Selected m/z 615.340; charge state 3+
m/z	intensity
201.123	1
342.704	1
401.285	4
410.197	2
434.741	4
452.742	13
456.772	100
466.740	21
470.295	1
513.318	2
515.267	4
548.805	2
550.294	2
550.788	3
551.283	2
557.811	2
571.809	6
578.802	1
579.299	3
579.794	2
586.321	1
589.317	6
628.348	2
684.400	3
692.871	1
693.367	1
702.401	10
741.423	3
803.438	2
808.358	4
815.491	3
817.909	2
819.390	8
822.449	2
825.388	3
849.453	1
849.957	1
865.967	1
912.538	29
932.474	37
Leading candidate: ISN(deam)M(ox)KDLLPILEQ(deam)IAK
How sure: 95%
Alternatives: none
Modifications: deamidation on N3, oxidation on M4 and deamidation on Q13
Calculated monoisotopic mass: 1843.0013 Da
Explained intensity: 81%
Cleavages seen: 9 of 15
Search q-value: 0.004
Measured neutral mass: 1842.998 Da
Order not shown by the fragments: N3-L7, Q13-A15
Ion assignments: 589.317 is y5 | 702.401 is y6 | 815.491 is y7 | 912.538 is y8 | 456.772 is y8^2 | 513.318 is y9^2 | 822.449 is y14^2 | 865.967 is y15^2 | 201.123 is b2 | 819.390 is b7 | 410.197 is b7^2 | 932.474 is b8 | 466.740 is b8^2 | 515.267 is b9^2 | 571.809 is b10^2 | 628.348 is b11^2 | 692.871 is b12^2 | 849.453 is b15^2 | 470.295 is KDLL internal | 693.367 is b12^2 isotope | 849.957 is b15^2 isotope

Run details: Proteolytic enzyme: trypsin. The instrument was LTQ Orbitrap Velos, and the fragmentation method was CID.